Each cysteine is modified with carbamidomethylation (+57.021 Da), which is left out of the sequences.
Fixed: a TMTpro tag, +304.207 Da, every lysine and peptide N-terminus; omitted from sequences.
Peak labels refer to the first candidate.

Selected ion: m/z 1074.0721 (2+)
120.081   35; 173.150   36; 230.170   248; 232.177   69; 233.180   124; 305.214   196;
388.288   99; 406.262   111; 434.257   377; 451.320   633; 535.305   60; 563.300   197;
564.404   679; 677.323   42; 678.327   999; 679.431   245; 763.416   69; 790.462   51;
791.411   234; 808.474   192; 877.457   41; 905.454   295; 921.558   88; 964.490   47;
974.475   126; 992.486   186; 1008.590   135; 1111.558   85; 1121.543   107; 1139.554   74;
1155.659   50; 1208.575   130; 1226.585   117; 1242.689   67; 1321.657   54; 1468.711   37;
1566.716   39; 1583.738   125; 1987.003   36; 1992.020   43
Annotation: 451.320 is y1 +K | 564.404 is y2 +L | 679.431 is y3 +D | 808.474 is y4 +E | 921.558 is y5 +I | 1008.590 is y6 +S | 1155.659 is y7 +F | 1242.689 is y8 +S | 434.257 is b1 +E | 563.300 is b2 +E | 678.327 is b3 +D | 791.411 is b4 +L | 905.454 is b5 +N | 992.486 is b6 +S | 1139.554 is b7 +F | 1226.585 is b8 +S | 1468.711 is b10 +IE | 1583.738 is b11 +D | 790.462 is y4-18 | 974.475 is b6-18 | 1121.543 is b7-18 | 1208.575 is b8-18 | 1321.657 is b9-18 | 1566.716 is b11-17 | 406.262 is a1 | 535.305 is a2 | 763.416 is a4 | 877.457 is a5 | 964.490 is a6 | 1111.558 is a7 | 120.081 is imm F | 305.214 is cleaved tag
Best hit: EEDLNSFSIEDLK - 0.99
Mods: only the fixed ones
Chemical formula: C82[13C]14H153N17[15N]4O33
Precursor error: +0.3 ppm
Protein: Leukotriene A-4 hydrolase (Lta4h, P30349)

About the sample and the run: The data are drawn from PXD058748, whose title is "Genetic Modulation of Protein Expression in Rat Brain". The sample comes from Rattus norvegicus. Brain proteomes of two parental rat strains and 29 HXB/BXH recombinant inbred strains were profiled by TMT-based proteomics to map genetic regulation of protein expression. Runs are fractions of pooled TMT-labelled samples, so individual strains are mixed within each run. Sample details: material: whole brain. The enzyme used for digestion was trypsin. The mass spectrometer used was Orbitrap Fusion, with HCD as the fragmentation method.